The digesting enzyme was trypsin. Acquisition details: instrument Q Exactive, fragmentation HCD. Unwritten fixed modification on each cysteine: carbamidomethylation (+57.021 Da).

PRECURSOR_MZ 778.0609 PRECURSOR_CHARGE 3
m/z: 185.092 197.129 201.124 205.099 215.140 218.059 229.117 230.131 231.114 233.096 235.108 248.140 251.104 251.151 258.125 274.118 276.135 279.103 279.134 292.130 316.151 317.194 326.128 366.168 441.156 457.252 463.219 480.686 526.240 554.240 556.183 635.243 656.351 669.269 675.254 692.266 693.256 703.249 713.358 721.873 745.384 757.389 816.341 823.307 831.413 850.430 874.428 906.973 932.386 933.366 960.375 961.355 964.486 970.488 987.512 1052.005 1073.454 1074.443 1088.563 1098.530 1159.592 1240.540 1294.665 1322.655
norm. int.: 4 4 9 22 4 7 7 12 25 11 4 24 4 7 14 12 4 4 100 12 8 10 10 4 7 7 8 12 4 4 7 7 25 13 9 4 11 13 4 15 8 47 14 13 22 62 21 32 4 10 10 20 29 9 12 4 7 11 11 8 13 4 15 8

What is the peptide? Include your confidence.
GFSIDLWAMPVQRPYNPNAR - 99%

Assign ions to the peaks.
b2 205.099 | b3-H2O 274.118 | b3 292.130 | internal SID 316.151 | y4 457.252 | internal FSID 463.219 | y11^2 656.351 | y12-NH3^2 713.358 | y12^2 721.873 | y13^2 757.389 | y7 831.413 | y14^2 850.430 | y15^2 906.973 | y16^2 964.486 | y8-NH3 970.488 | y8 987.512 | y11-NH3 1294.665
Another precursor seems to contribute: TMYATLEEAIDAAR, 2+, precursor 777.88. Ions: b2 233.096 | y3 317.194 | y7 745.384 | y8 874.428 | y10 1088.563 | y11 1159.592 | y12 1322.655